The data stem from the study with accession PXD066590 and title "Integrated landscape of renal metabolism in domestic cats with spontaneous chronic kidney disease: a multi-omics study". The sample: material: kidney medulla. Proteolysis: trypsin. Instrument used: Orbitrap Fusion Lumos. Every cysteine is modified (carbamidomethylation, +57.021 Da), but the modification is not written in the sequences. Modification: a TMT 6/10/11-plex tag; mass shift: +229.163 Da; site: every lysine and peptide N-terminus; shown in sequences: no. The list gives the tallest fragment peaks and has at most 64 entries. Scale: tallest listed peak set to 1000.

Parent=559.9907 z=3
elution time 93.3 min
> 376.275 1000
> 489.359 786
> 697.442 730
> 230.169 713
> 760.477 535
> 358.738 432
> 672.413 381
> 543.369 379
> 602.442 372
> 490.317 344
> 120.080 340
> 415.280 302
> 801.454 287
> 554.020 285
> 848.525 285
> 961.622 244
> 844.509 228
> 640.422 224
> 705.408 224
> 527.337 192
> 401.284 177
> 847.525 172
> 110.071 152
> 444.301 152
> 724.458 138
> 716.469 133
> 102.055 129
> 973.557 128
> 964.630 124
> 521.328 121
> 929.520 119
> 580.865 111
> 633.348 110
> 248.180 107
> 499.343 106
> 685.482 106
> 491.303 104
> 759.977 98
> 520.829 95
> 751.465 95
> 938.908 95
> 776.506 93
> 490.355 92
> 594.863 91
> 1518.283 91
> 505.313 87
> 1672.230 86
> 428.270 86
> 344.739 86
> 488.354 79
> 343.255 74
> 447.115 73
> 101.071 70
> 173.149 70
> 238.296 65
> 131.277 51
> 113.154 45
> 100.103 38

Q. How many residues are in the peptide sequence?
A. 12 amino acid residues.

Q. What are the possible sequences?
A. PTVLGFEGSANK
Confidence: 0.99
Lower-ranked matches: none

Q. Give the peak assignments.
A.
imm. E 102.055
imm. F 120.080
intact tag 230.169
y1 376.275
b2 428.270
y2 490.317
a3 499.343
b3 527.337
b4 640.422
b5 697.442
y5 705.408
b6 844.509
b7 973.557
Probable second peptide in the scan: TIVEEQM(+15.99)ILK, charge 3, m/z 560.00; its peaks: b2 444.301, y2 489.359, b3 543.369, y3 602.442, b4 672.413, b5 801.454